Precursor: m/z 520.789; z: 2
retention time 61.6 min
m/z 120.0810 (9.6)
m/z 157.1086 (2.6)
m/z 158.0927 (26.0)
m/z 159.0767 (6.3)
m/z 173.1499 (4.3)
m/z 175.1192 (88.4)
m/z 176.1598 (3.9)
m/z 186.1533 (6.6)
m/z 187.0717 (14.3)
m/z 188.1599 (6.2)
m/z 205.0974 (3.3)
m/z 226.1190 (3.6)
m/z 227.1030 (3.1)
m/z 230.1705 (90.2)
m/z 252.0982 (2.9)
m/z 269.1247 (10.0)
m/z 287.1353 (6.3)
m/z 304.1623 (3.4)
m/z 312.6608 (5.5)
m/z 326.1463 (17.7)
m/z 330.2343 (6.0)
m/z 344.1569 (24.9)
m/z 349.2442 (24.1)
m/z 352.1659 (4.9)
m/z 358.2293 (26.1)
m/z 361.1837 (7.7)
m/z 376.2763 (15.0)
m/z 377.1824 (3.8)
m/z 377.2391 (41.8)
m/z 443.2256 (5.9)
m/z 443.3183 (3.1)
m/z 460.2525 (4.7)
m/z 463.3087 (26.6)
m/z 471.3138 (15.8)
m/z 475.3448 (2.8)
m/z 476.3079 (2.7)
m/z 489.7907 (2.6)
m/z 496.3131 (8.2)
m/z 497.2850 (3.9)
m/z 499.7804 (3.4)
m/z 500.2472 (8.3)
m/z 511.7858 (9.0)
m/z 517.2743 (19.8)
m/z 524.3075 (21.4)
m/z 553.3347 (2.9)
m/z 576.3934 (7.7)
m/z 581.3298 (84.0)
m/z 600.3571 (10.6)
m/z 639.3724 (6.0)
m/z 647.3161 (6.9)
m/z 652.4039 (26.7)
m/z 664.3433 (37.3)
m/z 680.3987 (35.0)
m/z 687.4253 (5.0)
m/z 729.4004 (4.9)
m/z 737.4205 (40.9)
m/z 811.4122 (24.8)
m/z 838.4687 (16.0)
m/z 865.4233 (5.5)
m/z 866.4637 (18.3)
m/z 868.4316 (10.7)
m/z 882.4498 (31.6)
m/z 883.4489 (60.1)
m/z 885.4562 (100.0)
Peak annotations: 120.0810 [imm. F], 157.1086 [y1-H2O], 158.0927 [y1-NH3], 159.0767 [int GE-CO], 175.1192 [y1], 187.0717 [int GE], 205.0974 [int FG], 230.1705 [intact tag], 287.1353 [y2-NH3], 304.1623 [y2], 344.1569 [y3-NH3], 349.2442 [a1], 361.1837 [y3], 377.2391 [b1], 443.2256 [y4-NH3], 460.2525 [y4], 496.3131 [a2], 500.2472 [y5-NH3], 511.7858 [prec-H2O 2+], 517.2743 [y5], 524.3075 [b2], 553.3347 [a3], 581.3298 [b3], 647.3161 [y6-NH3], 652.4039 [a4], 664.3433 [y6], 680.3987 [b4], 737.4205 [b5], 838.4687 [a6], 866.4637 [b6]
Ranking:
1) [+229.1629]-FFGVGER, 99%
Mods: a TMT 6/10/11-plex tag on the N-terminus; Formula: C46[13C]4H74N11[15N]O12; Calculated monoisotopic mass: 1039.5654 Da; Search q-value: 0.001; Protein: RH40246p (Dmel\CG5612, Q8SXF2); Residues: 32-38; Taxon: Drosophila melanogaster; Observed mass: 1039.563 Da

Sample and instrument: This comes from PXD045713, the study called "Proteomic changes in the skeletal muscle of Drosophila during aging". Sampled organism(s): Drosophila melanogaster. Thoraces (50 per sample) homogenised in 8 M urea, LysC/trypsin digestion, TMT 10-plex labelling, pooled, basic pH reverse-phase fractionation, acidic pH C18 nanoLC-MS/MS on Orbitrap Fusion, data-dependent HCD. Sample details: run type: fraction series; strain: w1118; material: thorax (skeletal muscle), male; mixed conditions: age 1 week and 8 weeks; fraction: 7. Digestion was done with trypsin. Instrument: Orbitrap Fusion; fragmentation: HCD.